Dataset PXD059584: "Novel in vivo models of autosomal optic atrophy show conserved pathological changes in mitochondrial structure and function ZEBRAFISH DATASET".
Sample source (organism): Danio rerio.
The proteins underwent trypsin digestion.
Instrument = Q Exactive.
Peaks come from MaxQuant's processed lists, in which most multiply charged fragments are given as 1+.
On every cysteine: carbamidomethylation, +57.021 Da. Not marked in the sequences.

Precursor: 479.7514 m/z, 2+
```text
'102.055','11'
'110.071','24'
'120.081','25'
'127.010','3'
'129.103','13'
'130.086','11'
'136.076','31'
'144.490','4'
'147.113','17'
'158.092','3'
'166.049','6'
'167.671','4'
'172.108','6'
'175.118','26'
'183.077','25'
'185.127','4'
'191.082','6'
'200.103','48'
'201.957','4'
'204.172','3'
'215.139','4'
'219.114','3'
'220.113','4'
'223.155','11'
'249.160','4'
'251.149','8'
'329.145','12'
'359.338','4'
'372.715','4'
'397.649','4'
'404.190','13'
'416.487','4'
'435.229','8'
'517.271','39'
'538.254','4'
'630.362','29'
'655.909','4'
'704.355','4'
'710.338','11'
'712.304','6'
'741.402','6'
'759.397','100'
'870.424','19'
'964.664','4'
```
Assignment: AQEIINDR
P(correct): 99%
Calculated monoisotopic mass: 957.4880 Da; Intensity explained: 58%; Bond coverage: 5 of 7; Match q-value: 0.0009; Order not shown by the fragments: A1-Q2, N6-D7
Fragment annotation:
759.40	y6
200.10	b2
517.27	y4
630.36	y5
175.12	y1
183.08	b2-NH3
870.42	y7-NH3
404.19	y3
329.15	b3
102.06	immonium E
435.23	y7-H2O++
172.11	a2
158.09	y1-NH3